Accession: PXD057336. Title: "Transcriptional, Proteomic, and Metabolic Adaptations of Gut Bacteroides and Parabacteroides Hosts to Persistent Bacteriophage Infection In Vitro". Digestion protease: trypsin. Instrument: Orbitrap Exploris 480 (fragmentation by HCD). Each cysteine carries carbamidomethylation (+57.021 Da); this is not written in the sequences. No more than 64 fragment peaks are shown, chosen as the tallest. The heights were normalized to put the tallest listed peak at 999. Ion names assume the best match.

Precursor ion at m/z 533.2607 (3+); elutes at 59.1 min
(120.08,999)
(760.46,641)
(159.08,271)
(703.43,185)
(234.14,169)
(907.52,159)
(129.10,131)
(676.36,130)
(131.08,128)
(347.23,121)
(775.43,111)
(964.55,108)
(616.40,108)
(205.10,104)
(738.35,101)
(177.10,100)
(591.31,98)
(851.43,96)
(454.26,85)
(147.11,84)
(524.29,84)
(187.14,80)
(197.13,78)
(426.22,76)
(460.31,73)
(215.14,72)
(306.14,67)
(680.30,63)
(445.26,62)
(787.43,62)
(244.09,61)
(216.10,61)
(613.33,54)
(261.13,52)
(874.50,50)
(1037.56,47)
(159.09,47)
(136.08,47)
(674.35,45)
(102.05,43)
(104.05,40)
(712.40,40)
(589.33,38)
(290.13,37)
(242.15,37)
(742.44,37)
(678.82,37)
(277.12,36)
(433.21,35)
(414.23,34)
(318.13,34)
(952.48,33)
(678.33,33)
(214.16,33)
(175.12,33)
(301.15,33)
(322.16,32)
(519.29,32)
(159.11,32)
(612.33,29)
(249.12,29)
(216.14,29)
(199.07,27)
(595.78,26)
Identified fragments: 147.11 (y1 +K), 589.33 (y6), 676.36 (y7 +S), 775.43 (y8 +V), 874.50 (y9 +V), 1037.56 (y10 +Y), 519.29 (y10++), 612.33 (y11++ +W), 244.09 (b2 +NE), 129.10 (y1-H2O), 216.10 (a2), 102.05 (Imm-E), 104.05 (Imm-M), 136.08 (Imm-Y), 159.09 (Imm-W)
Rank 1: NEMWYVVSADKGAK, probability 90%
Modified residues: none
Molecular formula: C71H108N18O22S
Monoisotopic mass: 1596.7606 Da
Mass error: -0.2 ppm
Share of listed intensity explained: 16%
Precursor neutral mass: 1596.760 Da
Residues the ladder does not order: N1-E2, A9-A13
Probable co-eluting peptide: TGFGSGVIISK, charge 2, m/z 533.30; its peaks: 159.08 (b2), 234.14 (y2), 306.14 (b3), 347.23 (y3), 460.31 (y4), 616.40 (y6), 703.43 (y7), 760.46 (y8), 907.52 (y9), 964.55 (y10)